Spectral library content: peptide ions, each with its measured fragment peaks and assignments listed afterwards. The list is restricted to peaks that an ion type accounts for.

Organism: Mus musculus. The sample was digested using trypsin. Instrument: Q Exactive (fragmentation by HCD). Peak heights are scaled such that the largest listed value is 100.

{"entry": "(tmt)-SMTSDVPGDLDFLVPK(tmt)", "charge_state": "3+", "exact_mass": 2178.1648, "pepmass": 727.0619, "ions": {"120.081": [47, "F immonium"],"155.081": [5, "internal PG"],"201.123": [2, "internal DL-CO"],"229.118": [3, "internal DL"],"230.170": [43, "intact tag"],"233.164": [3, "internal FL-CO"],"235.107": [3, "internal DF-CO"],"237.167": [5, "y2^2"],"261.160": [3, "internal FL"],"263.102": [3, "internal DF"],"270.108": [31, "internal PGD"],"317.202": [3, "b1"],"376.275": [35, "y1"],"383.192": [5, "internal PGDL"],"401.166": [2, "internal GDLD"],"448.242": [3, "b2"],"473.328": [100, "y2"],"498.219": [40, "internal PGDLD"],"549.290": [3, "b3"],"572.396": [12, "y3"],"645.286": [3, "internal PGDLDF"],"685.481": [3, "y4"],"751.348": [74, "b5"],"822.421": [5, "a6"],"850.416": [51, "b6"],"1119.517": [7, "b9"],"1347.628": [8, "b11"]}}
Confidence: 0.99

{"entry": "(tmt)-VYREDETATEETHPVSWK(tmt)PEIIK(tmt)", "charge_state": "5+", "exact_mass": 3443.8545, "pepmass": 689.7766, "ions": {"102.055": [7, "E immonium"],"110.071": [100, "H immonium"],"136.075": [3, "Y immonium"],"159.091": [3, "W immonium"],"169.133": [18, "internal PV-CO"],"197.128": [7, "internal PV"],"211.118": [3, "internal TH-CO"],"227.102": [3, "internal PE"],"230.170": [28, "intact tag"],"231.097": [2, "internal ET"],"239.113": [4, "internal TH"],"284.160": [5, "internal PVS"],"329.238": [2, "b1"],"376.275": [15, "y1"],"446.739": [12, "b5^2"],"489.358": [8, "y2"],"511.260": [2, "b6^2"],"593.401": [7, "y6^2"],"597.303": [3, "b8^2"],"602.442": [5, "y3"],"631.375": [7, "b3-NH3"],"638.827": [5, "b9-H2O^2"],"647.826": [4, "b9^2"],"686.440": [5, "y7^2"],"703.341": [2, "b10-H2O^2"],"712.347": [13, "b10^2"],"729.956": [18, "y8^2"],"730.457": [18, "y8^2 iso1"],"776.868": [20, "b11^2"],"777.369": [22, "b11^2 iso1"],"779.490": [6, "y9^2"],"818.386": [10, "b12-H2O^2"],"818.887": [12, "b12-H2O^2 iso1"],"827.392": [10, "b12^2"],"827.497": [7, "internal PVSWK(tmt)"],"827.893": [14, "b12^2 iso1"],"828.017": [23, "y10^2"],"828.526": [44, "y10^2 iso1"]}}
Confidence: 0.99

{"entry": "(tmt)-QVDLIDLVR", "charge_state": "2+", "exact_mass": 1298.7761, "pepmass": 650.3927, "ions": {"112.087": [6, "R-NH3 immonium"],"158.092": [16, "y1-NH3"],"175.119": [100, "y1"],"185.164": [10, "internal LV-CO"],"201.123": [6, "internal DL-CO"],"213.159": [7, "internal LV"],"229.118": [13, "internal DL"],"230.170": [97, "intact tag"],"257.160": [14, "y2-NH3"],"274.187": [8, "y2"],"328.186": [7, "internal VDL"],"330.233": [21, "a1"],"342.202": [10, "internal DLI"],"358.228": [46, "b1"],"370.244": [7, "y3-NH3"],"387.270": [93, "y3"],"429.302": [6, "a2"],"457.230": [5, "internal DLID"],"457.296": [15, "b2"],"502.298": [7, "y4"],"572.323": [68, "b3"],"685.406": [43, "b4"],"728.465": [46, "y6"],"798.490": [11, "b5"],"843.491": [12, "y7"],"913.517": [82, "b6"],"942.559": [16, "y8"],"1026.598": [12, "b7"]}}
Confidence: 0.99

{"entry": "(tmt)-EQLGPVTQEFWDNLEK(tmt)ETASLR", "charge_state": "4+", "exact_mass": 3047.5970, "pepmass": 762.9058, "ions": {"101.071": [9, "Q immonium"],"120.080": [22, "F immonium"],"155.081": [7, "internal GP"],"158.092": [3, "y1-NH3"],"159.091": [27, "W immonium"],"169.133": [34, "internal PV-CO"],"175.118": [22, "y1"],"197.128": [5, "internal PV"],"201.122": [5, "internal VT"],"212.102": [7, "internal TQ-H2O"],"230.112": [26, "internal TQ"],"230.169": [27, "intact tag"],"240.097": [5, "internal QE-H2O"],"258.107": [10, "internal QE"],"280.164": [11, "internal PVT-H2O"],"298.175": [6, "internal PVT"],"331.216": [3, "a1"],"359.154": [11, "internal TQE"],"359.211": [13, "b1"],"375.233": [4, "y3"],"446.270": [4, "y4"],"459.274": [5, "a2"],"487.269": [42, "b2"],"517.312": [11, "y7^2"],"547.317": [10, "y5"],"572.358": [10, "a3"],"581.833": [9, "y8^2"],"600.353": [26, "b3"],"638.374": [7, "y9^2"],"657.374": [100, "b4"],"676.359": [4, "y6"],"686.884": [3, "y10-NH3^2"],"695.395": [30, "y10^2"],"752.908": [20, "y11^2"],"754.428": [5, "b5"],"825.499": [14, "a6"],"845.948": [23, "y12^2"],"853.494": [24, "b6"],"919.481": [21, "y13^2"],"936.531": [4, "b7-H2O"],"954.541": [6, "b7"],"974.997": [4, "y14-H2O^2"],"984.003": [10, "y14^2"],"1039.520": [6, "y15-NH3^2"],"1098.555": [6, "y16^2"]}}
Confidence: 0.99